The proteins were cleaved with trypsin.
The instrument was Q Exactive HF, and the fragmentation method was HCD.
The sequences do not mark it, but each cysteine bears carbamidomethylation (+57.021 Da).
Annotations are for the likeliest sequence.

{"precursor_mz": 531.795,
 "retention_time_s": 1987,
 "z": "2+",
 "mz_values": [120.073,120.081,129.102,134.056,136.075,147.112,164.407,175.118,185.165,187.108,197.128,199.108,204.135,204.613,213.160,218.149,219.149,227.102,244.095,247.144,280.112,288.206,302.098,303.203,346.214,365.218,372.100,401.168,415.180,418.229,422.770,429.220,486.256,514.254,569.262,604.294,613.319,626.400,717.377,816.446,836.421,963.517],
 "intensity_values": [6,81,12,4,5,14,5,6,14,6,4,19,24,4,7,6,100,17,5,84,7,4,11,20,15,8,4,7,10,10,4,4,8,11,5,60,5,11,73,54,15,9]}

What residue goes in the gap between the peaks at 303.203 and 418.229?
Gap of 115.026 observed, consistent with residue mass 115.027 for aspartate (D).

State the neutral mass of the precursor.
That works out to 1061.575 Da: (m/z − 1.00728) × 2.

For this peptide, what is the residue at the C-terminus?
The residue is lysine (K).

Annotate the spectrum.
ion	m/z
y_1 +K	147.112
y_2 +G	204.135
y_3 +V	303.203
y_4 +D	418.229
y_6 +GE	604.294
y_7 +L	717.377
y_8 +V	816.446
y_9 +F	963.517
b_2 +VF	247.144
b_3 +V	346.214
y_1-H2O	129.102
y_2-NH3	187.108
a_2	219.149
int VL-CO	185.165
int VL	213.160
int GED	302.098
int GEDV	401.168
int LGED	415.180
Imm-F	120.081

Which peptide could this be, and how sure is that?
VFVLGEDVGK
Posterior probability: 0.99

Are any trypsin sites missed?
The peptide contains none.

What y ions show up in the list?
y1, y2, y3, y4, y6, y7, y8 and y9.

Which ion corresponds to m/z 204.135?
m/z 204.135 corresponds to y_2, i.e. the last 2 residues (GK), charge 1+.

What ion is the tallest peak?
The peak at m/z 219.149 is a_2: the first 2 residues (VF), charge 1+, minus CO.